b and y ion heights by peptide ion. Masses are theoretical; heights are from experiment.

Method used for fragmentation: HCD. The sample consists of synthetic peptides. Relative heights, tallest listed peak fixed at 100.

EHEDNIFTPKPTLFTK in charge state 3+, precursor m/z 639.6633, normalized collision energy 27
147.113 ... 24 y1+
248.160 ... 30 y2+
267.109 ... 60 b2+
353.710 ... 4 y6++
369.656 ... 3 b6++
395.229 ... 8 y3+
396.151 ... 11 b3+
417.758 ... 3 y7++
443.190 ... 3 b7++
466.284 ... 41 y8++
493.714 ... 6 b8++
508.313 ... 1 y4+
511.178 ... 3 b4+
516.808 ... 20 y9++
590.342 ... 6 y10++
609.361 ... 2 y5+
625.221 ... 14 b5+
646.884 ... 5 y11++
703.906 ... 12 y12++
706.413 ... 72 y6+
738.305 ... 37 b6+
761.419 ... 32 y13++
825.940 ... 100 y14++
834.508 ... 6 y7+
835.415 ... 3 b14++
885.374 ... 13 b7+
885.938 ... 2 b15++
894.470 ... 2 y15++
931.561 ... 60 y8+
986.421 ... 15 b8+
1032.609 ... 20 y9+
1179.677 ... 10 y10+

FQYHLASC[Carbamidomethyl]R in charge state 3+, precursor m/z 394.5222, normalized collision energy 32
175.119 ... 14 y1+
211.594 ... 1 y3++
276.134 ... 9 b2+
288.632 ... 2 b4++
303.655 ... 1 y5++
335.150 ... 6 y2+
345.174 ... 1 b5++
372.185 ... 51 y6++
422.182 ... 34 y3+
439.198 ... 2 b3+
453.716 ... 8 y7++
493.219 ... 100 y4+
517.745 ... 1 y8++
576.257 ... 4 b4+
606.303 ... 83 y5+
689.341 ... 1 b5+
743.362 ... 19 y6+
906.425 ... 1 y7+

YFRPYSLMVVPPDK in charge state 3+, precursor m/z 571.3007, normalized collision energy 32
147.113 ... 9 y1+
180.100 ... 1 y3++
228.626 ... 2 y4++
262.140 ... 1 y2+
278.160 ... 2 y5++
311.139 ... 2 b2+
359.193 ... 15 y3+
407.698 ... 3 b6++
456.245 ... 100 y4+
464.240 ... 3 b7++
467.240 ... 3 b3+
529.760 ... 4 b8++
555.314 ... 19 y5+
579.294 ... 2 b9++
654.382 ... 13 y6+
701.382 ... 2 y12++
725.881 ... 2 b12++
727.356 ... 3 b5+
785.423 ... 9 y7+
814.388 ... 19 b6+
898.507 ... 1 y8+
927.472 ... 38 b7+
1058.513 ... 22 b8+
1157.581 ... 8 b9+

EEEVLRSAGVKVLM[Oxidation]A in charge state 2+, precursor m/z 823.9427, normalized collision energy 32
237.090 ... 53 y2+
259.092 ... 14 b2+
350.174 ... 42 y3+
388.135 ... 10 b3+
577.338 ... 11 y5+
599.825 ... 9 b11++
649.359 ... 81 b12++
705.901 ... 43 b13++
733.428 ... 19 y7+
756.389 ... 16 b6+
779.419 ... 15 b14++
914.458 ... 18 b8+
971.479 ... 20 b9+
1070.548 ... 100 b10+
1198.643 ... 66 b11+
1297.711 ... 45 b12+
1410.795 ... 11 b13+

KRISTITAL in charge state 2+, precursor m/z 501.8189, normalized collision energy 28
132.102 ... 40 y1+
203.139 ... 71 y2+
285.203 ... 3 b2+
293.687 ... 2 b5++
304.187 ... 20 y3+
350.229 ... 11 b6++
398.287 ... 2 b3+
400.753 ... 45 b7++
417.271 ... 1 y4+
436.272 ... 100 b8++
485.319 ... 3 b4+
586.367 ... 11 b5+
699.451 ... 61 b6+
800.499 ... 50 b7+
871.536 ... 37 b8+
874.536 ... 1 y8+

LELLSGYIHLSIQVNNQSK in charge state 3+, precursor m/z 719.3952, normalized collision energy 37
147.113 ... 6 y1+
234.145 ... 13 y2+
243.134 ... 100 b2+
345.182 ... 5 y6++
356.218 ... 20 b3+
362.203 ... 6 y3+
476.246 ... 13 y4+
590.289 ... 19 y5+
634.341 ... 8 y11++
689.358 ... 12 y6+
817.416 ... 9 y7+
844.442 ... 6 y15++
930.500 ... 5 y8+
1017.532 ... 27 y9+
1130.616 ... 14 y10+
1267.675 ... 16 y11+

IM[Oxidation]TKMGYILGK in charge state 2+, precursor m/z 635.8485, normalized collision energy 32
147.113 ... 45 y1+
204.134 ... 100 y2+
261.127 ... 37 b2+
317.218 ... 56 y3+
362.174 ... 14 b3+
421.201 ... 4 b7++
430.302 ... 12 y4+
455.265 ... 8 y8++
490.269 ... 12 b4+
505.789 ... 14 y9++
534.285 ... 7 b9++
579.307 ... 56 y10++
621.310 ... 9 b5+
650.387 ... 29 y6+
781.428 ... 58 y7+
841.395 ... 23 b7+
909.523 ... 28 y8+
954.479 ... 20 b8+
1010.570 ... 77 y9+
1067.563 ... 8 b9+
1124.584 ... 4 b10+

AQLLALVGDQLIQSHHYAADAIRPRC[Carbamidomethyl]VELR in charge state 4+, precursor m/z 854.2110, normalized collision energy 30
175.119 ... 6 y1+
200.103 ... 71 b2+
288.203 ... 24 y2+
313.187 ... 63 b3+
426.271 ... 16 b4+
497.308 ... 20 b5+
610.392 ... 13 b6+
635.364 ... 23 y10++
676.345 ... 3 y5+
684.350 ... 2 y17+++
692.878 ... 3 y11++
709.461 ... 6 b7+
727.036 ... 6 y18+++
764.731 ... 4 y19+++
802.425 ... 7 y20+++
832.446 ... 4 y6+
845.112 ... 22 y21+++
845.446 ... 39 y14++
883.454 ... 20 y22+++
902.461 ... 100 y23+++
913.976 ... 7 y15++
935.484 ... 71 y24+++
973.179 ... 52 y25+++
982.505 ... 5 y16++
996.858 ... 82 y26+++
1026.021 ... 7 y17++
1034.552 ... 45 y27+++
1072.247 ... 31 y28+++
1090.051 ... 7 y18++
1146.593 ... 7 y19++

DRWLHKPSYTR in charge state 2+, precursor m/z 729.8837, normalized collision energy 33
175.119 ... 29 y1+
272.135 ... 9 b2+
276.167 ... 6 y2+
623.315 ... 25 y5+
672.370 ... 100 y10++
708.358 ... 19 b5+
751.410 ... 13 y6+
836.453 ... 13 b6+
888.469 ... 17 y7+
1001.553 ... 7 y8+
1187.632 ... 13 y9+

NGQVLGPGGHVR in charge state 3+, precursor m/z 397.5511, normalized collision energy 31
172.072 ... 20 b2+
175.119 ... 15 y1+
206.127 ... 3 y3++
234.638 ... 3 y4++
263.148 ... 3 y5++
274.187 ... 6 y2+
300.130 ... 21 b3+
311.675 ... 100 y6++
340.185 ... 74 y7++
396.727 ... 10 y8++
399.199 ... 3 b4+
411.246 ... 7 y3+
446.262 ... 1 y9++
468.268 ... 15 y4+
525.289 ... 69 y5+
622.342 ... 33 y6+
679.363 ... 73 y7+
792.448 ... 23 y8+
891.516 ... 3 y9+

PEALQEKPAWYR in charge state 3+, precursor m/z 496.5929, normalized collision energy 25
175.119 ... 3 y1+
227.103 ... 25 b2+
298.140 ... 17 b3+
338.182 ... 2 y2+
346.679 ... 46 y5++
398.714 ... 4 b7++
410.727 ... 6 y6++
411.224 ... 12 b4+
447.240 ... 3 b8++
475.248 ... 2 y7++
482.759 ... 2 b9++
524.262 ... 9 y3+
539.277 ... 20 y8++
539.282 ... 20 b5+
575.798 ... 1 b10++
595.299 ... 10 y4+
595.819 ... 15 y9++
631.338 ... 82 y10++
657.330 ... 1 b11++
668.325 ... 21 b6+
692.352 ... 100 y5+
695.859 ... 60 y11++
796.420 ... 5 b7+
820.446 ... 4 y6+
949.489 ... 4 y7+
1077.548 ... 1 y8+
1190.632 ... 1 y9+

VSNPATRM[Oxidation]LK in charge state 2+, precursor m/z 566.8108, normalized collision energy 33
147.113 ... 29 y1+
187.108 ... 15 b2+
260.197 ... 6 y2+
416.739 ... 96 y7++
473.761 ... 32 y8++
517.277 ... 43 y9++
664.381 ... 10 y5+
735.418 ... 9 y6+
832.471 ... 100 y7+
946.514 ... 14 y8+
1033.546 ... 8 y9+

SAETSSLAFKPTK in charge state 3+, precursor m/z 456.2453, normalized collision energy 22
147.113 ... 1 y1+
159.076 ... 33 b2+
248.160 ... 1 y2+
288.119 ... 5 b3+
310.692 ... 1 y5++
345.213 ... 4 y3+
346.211 ... 2 y6++
389.167 ... 1 b4+
402.753 ... 2 y7++
446.269 ... 4 y8++
473.308 ... 2 y4+
489.785 ... 15 y9++
540.308 ... 41 y10++
563.231 ... 1 b6+
604.830 ... 100 y11++
610.812 ... 1 b12++
620.377 ... 4 y5+
640.348 ... 11 y12++
676.315 ... 1 b7+
691.414 ... 6 y6+
804.498 ... 1 y7+
891.530 ... 2 y8+
978.562 ... 2 y9+
1079.609 ... 1 y10+